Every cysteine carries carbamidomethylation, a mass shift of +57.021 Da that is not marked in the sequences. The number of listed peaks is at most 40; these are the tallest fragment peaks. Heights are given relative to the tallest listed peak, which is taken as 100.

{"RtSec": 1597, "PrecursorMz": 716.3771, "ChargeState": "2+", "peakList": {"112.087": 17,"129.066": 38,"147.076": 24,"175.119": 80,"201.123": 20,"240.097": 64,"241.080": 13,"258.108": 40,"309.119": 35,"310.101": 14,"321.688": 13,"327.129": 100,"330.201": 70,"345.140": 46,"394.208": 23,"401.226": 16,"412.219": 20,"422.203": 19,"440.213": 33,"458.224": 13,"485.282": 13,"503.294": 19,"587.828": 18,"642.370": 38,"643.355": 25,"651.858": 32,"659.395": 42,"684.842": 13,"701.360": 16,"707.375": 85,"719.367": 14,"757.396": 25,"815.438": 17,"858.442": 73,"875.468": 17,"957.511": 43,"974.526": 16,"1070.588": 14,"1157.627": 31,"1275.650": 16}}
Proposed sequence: EQSLVTDQLSRR
Confidence in the match: near certain, 99%
Mods: none
Elemental formula: C58H102N20O22
Theoretical neutral mass: 1430.7478 Da
Bond coverage: 7 of 11
Measured neutral mass: 1430.740 Da
Explained peaks: 327.129 is b3-H2O, 707.375 is precursor-H2O^2, 175.119 is y1, 858.442 is y7-NH3, 240.097 is b2-H2O, 345.140 is b3, 957.511 is y8-NH3, 659.395 is y5, 258.108 is b2, 642.370 is y5-NH3, 440.213 is b4-H2O, 651.858 is y11^2, 1157.627 is y10-NH3, 757.396 is y6-NH3, 201.123 is int. SL, 587.828 is y10^2, 112.087 is imm(R-NH3), 875.468 is y7, 401.226 is y3-NH3, 1070.588 is y9-NH3, 485.282 is int. QLSR, 241.080 is b2-NH3, 458.224 is b4

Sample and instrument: Experimental condition: run type: standard. Fragmentation = HCD. Source: synthetic peptides.